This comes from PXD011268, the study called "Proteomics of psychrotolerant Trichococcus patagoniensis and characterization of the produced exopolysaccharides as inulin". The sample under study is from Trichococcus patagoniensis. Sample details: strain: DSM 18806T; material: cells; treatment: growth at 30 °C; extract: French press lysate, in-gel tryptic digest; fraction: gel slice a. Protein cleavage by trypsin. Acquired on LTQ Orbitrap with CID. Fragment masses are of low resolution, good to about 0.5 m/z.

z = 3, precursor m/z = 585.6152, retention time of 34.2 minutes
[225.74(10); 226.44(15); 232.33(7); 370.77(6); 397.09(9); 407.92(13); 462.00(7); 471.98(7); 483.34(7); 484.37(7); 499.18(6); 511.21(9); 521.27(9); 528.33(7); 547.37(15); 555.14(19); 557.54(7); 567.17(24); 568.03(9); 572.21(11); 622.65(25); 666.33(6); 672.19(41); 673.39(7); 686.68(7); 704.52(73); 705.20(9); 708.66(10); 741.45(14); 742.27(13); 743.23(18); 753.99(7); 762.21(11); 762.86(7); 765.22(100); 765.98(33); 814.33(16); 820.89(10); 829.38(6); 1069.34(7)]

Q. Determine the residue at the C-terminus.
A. Arginine, written R.

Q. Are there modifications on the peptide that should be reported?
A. No modifications to list.

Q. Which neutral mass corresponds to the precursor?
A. 1753.824 Da [(m/z − 1.00728) × 3].

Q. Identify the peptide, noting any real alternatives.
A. PQWVTESIAGMAHDGR, very high

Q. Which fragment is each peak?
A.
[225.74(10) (unknown); 226.44(15) (unknown); 232.33(7) (y2); 370.77(6) (unknown); 397.09(9) (unknown); 407.92(13) (y8^2); 462.00(7) (unknown); 471.98(7) (unknown); 483.34(7) (unknown); 484.37(7) (unknown); 499.18(6) (unknown); 511.21(9) (b4); 521.27(9) (unknown); 528.33(7) (unknown); 547.37(15) (unknown); 555.14(19) (y5); 557.54(7) (unknown); 567.17(24) (unknown); 568.03(9) (unknown); 572.21(11) (y11^2); 622.65(25) (y12^2); 666.33(6) (unknown); 672.19(41) (y13^2); 673.39(7) (unknown); 686.68(7) (unknown); 704.52(73) (b13^2); 705.20(9) (unknown); 708.66(10) (unknown); 741.45(14) (b6); 742.27(13) (unknown); 743.23(18) (y7); 753.99(7) (unknown); 762.21(11) (b14^2); 762.86(7) (unknown); 765.22(100) (y14^2); 765.98(33) (unknown); 814.33(16) (y8); 820.89(10) (unknown); 829.38(6) (y15^2); 1069.34(7) (b10)]